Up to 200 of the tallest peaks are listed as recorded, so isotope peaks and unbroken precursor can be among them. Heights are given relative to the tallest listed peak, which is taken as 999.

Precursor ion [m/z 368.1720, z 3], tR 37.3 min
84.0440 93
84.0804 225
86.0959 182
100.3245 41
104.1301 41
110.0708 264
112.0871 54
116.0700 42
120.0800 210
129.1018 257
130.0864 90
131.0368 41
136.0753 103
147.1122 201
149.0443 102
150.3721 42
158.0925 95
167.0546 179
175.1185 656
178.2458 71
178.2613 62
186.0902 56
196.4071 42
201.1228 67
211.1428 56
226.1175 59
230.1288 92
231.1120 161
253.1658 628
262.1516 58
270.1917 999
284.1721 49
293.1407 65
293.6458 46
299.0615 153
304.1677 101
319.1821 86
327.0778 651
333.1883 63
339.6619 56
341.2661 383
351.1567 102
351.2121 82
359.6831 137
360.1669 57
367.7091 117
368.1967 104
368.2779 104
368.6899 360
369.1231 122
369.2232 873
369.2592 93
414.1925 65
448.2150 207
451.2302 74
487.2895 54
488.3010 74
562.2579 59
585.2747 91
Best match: QFGGQHDASR (confidence 99%)
Precursor mass error: -0.9 ppm
Bonds covered: 6 of 9
Measured neutral mass: 1101.494 Da
Order not shown by the fragments: Q1-F2, G3-Q5
Fragment matches:
| m/z | ion |
|---|---|
| 84.0440 | imm. Q-NH3 |
| 110.0708 | imm. H |
| 112.0871 | imm. R-NH3 |
| 120.0800 | imm. F |
| 158.0925 | y1-NH3+ |
| 175.1185 | y1+ |
| 262.1516 | y2+ |
| 293.1407 | y5++ |
| 333.1883 | y3+ |
| 414.1925 | y8++ |
| 448.2150 | y4+ |
| 585.2747 | y5+ |

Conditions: The sample: organism: Saccharomyces cerevisiae. The digesting enzyme was trypsin. Frag. method: HCD.